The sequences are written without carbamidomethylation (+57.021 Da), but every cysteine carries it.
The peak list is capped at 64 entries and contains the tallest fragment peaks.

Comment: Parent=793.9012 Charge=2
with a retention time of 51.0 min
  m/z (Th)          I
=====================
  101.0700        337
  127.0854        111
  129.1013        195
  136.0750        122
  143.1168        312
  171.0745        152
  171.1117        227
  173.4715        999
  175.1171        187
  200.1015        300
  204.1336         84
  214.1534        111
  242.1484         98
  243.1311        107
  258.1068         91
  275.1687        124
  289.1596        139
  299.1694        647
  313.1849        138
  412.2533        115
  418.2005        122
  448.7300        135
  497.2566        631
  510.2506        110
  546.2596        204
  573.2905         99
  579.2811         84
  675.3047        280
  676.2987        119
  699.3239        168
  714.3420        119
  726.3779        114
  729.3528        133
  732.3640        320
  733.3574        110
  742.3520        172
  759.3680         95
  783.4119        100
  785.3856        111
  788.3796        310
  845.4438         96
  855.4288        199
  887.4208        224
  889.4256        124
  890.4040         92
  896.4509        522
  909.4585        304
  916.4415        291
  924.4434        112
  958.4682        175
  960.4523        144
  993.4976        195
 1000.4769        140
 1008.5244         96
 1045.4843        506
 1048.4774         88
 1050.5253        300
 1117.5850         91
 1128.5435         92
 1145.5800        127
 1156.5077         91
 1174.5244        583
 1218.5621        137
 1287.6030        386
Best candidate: VAQLEEQLEQENR with an M+1 precursor, fairly confident, 90%
Formula: C65H108N20O26 | Theoretical neutral mass: 1584.7744 Da | Matched intensity: 37% | Order taken from the database: V1-A2
Peak assignments: {"imm Q": 101.0700, "a2": 143.1168, "b2": 171.1117, "y1": 175.1171, "y2": 289.1596, "b3": 299.1694, "int AQL": 313.1849, "b4": 412.2533, "y3": 418.2005, "y4": 546.2596, "y5": 675.3047, "y6": 788.3796, "y7": 916.4415, "y8": 1045.4843, "y9-H2O": 1156.5077, "y9": 1174.5244, "y10": 1287.6030}

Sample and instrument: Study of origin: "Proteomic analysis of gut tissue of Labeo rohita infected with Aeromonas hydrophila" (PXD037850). The sample was sourced from Labeo rohita. Recorded for this sample: material: intestine tissue; treatment: vehicle (PBS injection); time: 48 hours post infection. Digestion protease: trypsin. Acquisition: HCD on Orbitrap Fusion.